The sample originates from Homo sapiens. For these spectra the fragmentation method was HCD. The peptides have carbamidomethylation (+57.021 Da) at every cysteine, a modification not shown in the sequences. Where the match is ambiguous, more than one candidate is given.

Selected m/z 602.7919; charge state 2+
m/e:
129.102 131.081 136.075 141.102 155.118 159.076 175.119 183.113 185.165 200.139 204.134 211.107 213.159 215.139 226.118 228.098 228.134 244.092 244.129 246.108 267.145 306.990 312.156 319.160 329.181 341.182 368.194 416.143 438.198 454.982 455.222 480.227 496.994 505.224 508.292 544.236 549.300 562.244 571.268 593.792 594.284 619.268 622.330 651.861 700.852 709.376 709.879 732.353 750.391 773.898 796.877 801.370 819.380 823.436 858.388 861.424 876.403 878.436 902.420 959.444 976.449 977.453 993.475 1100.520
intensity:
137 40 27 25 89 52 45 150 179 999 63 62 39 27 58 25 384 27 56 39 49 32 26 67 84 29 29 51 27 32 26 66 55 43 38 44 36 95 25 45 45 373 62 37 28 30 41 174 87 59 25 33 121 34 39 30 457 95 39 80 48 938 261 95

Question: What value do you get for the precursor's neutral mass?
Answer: 1203.569 Da = 2 × (m/z − 1.00728).

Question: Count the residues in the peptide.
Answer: 13 amino acid residues.

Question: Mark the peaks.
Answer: internal-TG-CO = 131.081 | internal-TG = 159.076 | a2 = 200.139 | y2 = 204.134 | b2-NH3 = 211.107 | internal-LT = 215.139 | internal-TGS-H2O = 228.098 | b2 = 228.134 | internal-GGE = 244.092 | internal-DK = 244.129 | internal-TGS = 246.108 | b3-NH3 = 312.156 | y3 = 319.160 | b3 = 329.181 | b4-H2O = 368.194 | b5-H2O = 455.222 | y11-H2O^2 = 480.227 | y5 = 505.224 | y6-H2O = 544.236 | y6 = 562.244 | parent-H2O^2 = 593.792 | parent-NH3^2 = 594.284 | y7 = 619.268 | y8 = 732.353 | y9-H2O = 801.370 | y9 = 819.380 | y10-H2O = 858.388 | y10 = 876.403 | y11-H2O = 959.444 | y11 = 977.453

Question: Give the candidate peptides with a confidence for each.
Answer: NLTGSLGGGEDKG, probability 99%

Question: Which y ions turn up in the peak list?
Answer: y2, y3, y5, y6, y7, y8, y9, y10 and y11.